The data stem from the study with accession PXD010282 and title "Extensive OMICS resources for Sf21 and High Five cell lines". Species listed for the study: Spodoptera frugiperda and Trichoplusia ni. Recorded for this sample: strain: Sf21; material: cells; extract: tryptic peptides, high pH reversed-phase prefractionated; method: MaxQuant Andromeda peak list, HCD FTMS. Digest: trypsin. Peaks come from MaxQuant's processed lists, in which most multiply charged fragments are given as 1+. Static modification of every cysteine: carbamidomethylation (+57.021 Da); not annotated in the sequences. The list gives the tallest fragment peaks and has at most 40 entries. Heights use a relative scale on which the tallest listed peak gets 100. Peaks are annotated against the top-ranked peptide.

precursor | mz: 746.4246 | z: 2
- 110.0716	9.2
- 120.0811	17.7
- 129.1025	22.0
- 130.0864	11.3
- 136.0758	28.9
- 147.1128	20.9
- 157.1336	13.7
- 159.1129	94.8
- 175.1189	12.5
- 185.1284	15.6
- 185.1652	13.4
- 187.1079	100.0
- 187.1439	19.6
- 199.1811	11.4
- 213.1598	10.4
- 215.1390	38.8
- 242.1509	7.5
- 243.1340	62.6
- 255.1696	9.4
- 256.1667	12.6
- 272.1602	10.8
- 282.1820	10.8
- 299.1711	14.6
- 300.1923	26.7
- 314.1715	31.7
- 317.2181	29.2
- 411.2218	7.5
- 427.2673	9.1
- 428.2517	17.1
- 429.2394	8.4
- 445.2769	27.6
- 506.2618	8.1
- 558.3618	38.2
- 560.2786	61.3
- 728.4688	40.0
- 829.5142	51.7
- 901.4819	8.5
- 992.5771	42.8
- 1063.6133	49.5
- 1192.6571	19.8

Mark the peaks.
147.1128  y1
317.2181  y3
445.2769  y4
558.3618  y5
728.4688  y7
829.5142  y8
992.5771  y9
1063.6133  y10
1192.6571  y11
187.1079  b2
300.1923  b3
129.1025  y1-H2O
130.0864  y1-NH3
427.2673  y4-H2O
428.2517  y4-NH3
282.1820  b3-H2O
411.2218  b4-H2O
159.1129  a2
185.1652  int(VL-CO)
213.1598  int(VL)
215.1390  int(LE-CO)
242.1509  int(IQ)
243.1340  int(LE)
272.1602  int(TGI)
299.1711  int(IQG)
314.1715  int(LEA)
136.0758  immonium Y

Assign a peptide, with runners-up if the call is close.
SVLEAYTGIIQGLK
Confidence in the match: confident, 99%

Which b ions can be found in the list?
b2 and b3.

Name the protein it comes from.
SFRICE_008262 (SFRICE_008262, A0A2H1VCV7, Spodoptera frugiperda), residues 819 to 832; the same sequence is also encoded elsewhere (other genes: 2).

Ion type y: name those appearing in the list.
y1, y3, y4, y5, y7, y8, y9, y10 and y11.

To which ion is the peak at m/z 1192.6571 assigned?
Assignment for m/z 1192.6571: y11, i.e. the last 11 residues (EAYTGIIQGLK), charge 1+.